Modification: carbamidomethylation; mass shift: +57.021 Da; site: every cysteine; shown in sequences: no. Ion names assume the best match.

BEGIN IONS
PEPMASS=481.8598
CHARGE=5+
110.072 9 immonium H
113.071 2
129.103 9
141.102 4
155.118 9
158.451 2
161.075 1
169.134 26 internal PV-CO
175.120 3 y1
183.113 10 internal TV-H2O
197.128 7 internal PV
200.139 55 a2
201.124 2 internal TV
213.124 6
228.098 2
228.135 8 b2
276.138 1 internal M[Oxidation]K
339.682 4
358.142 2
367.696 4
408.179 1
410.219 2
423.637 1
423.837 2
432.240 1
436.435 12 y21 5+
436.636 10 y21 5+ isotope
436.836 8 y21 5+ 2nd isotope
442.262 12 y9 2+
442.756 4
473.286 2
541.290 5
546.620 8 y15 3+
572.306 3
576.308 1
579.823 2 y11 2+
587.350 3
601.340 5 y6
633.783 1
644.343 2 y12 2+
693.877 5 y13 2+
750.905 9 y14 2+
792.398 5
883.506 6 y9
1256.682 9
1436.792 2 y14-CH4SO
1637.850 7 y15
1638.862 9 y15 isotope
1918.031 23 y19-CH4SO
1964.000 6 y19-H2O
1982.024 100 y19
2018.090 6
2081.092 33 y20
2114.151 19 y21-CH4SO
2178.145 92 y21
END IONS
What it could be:
- NIPVGSTVHNVEM[Oxidation]KPGKGGQLAR | 0.99
Molecular formula: C102H173N33O32S
Error: -0.8 ppm
Matched intensity: 84%
Bonds covered: 11 of 22
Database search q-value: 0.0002
Protein match: Large ribosomal subunit protein uL2 (rplB, P60424)
Position in protein: 134-156
Residues whose order the peaks leave open: N1-I2, G5-V8, M13-K14, P15-K17, G18-A22

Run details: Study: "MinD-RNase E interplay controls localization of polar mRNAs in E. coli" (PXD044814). The sample material stems from Escherichia coli. Recorded for this sample: strain: chi1488 (minicell-producing); material: minicells (cell poles); extract: anti-GFP pull-down of MS2-GFP-bound RNA, on-bead tryptic digest. enzyme=trypsin. What were the spectra measured on? Q Exactive Plus. Fragments with a clear isotope pattern were recalculated as singly charged ions.